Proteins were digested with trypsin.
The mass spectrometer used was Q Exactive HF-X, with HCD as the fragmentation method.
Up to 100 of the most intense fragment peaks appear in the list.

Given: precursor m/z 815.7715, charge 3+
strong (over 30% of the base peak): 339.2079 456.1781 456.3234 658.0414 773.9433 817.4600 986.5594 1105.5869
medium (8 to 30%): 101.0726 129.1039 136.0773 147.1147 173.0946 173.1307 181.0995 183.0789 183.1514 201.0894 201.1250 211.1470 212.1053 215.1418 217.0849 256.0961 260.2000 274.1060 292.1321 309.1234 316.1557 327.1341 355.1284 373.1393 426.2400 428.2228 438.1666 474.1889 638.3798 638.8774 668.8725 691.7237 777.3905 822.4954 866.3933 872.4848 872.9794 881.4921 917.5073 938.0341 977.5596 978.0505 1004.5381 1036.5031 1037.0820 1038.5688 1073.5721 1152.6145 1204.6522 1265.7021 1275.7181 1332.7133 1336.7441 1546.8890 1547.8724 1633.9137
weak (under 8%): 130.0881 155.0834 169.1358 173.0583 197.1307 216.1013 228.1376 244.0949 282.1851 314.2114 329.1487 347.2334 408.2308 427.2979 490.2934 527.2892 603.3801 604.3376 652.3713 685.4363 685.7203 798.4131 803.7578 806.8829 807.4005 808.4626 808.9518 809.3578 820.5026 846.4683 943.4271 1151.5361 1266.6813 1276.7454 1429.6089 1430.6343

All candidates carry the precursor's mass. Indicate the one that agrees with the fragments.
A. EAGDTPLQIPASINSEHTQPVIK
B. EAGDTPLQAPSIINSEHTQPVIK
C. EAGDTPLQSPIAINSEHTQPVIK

Candidate C.

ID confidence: 99%
Peak identities:
mz,ion
101.0726,imm. Q
129.1039,y1-H2O
130.0881,y1-NH3
147.1147,y1
169.1358,int(PV-CO)
173.0583,int(GD)
173.0946,a2
183.0789,b2-H2O
183.1514,int(PL-CO)
197.1307,int(PV)
201.0894,b2
211.1470,int(PL)
216.1013,int(QS)
217.0849,int(DT)
228.1376,int(IN)
244.0949,int(AGD)
256.0961,int(GDT-H2O)
260.2000,y2
274.1060,int(GDT)
282.1851,int(PIA)
339.2079,int(PLQ)
355.1284,b4-H2O
373.1393,b4
426.2400,int(PLQS)
456.1781,b5-H2O
456.3234,y4
474.1889,b5
668.8725,y12^2
685.4363,y6
773.9433,y14^2
808.9518,y15-NH3^2
817.4600,y15^2
822.4954,y7
872.4848,y16-H2O^2
872.9794,y16-NH3^2
881.4921,y16^2
938.0341,y17^2
977.5596,y18-H2O^2
978.0505,y18-NH3^2
986.5594,y18^2
1037.0820,y19^2
1038.5688,y9
1152.6145,y10
1265.7021,y11
1336.7441,y12
1546.8890,y14
1633.9137,y15
Likely interfering peptide: EAVGAVTSAEIGAEISK/2 at m/z 816.44, with y3 347.2334, b5 428.2228, b6 527.2892, y6 604.3376, y8 846.4683, y9 917.5073, y10 1004.5381, y11 1105.5869, y12 1204.6522, y14 1332.7133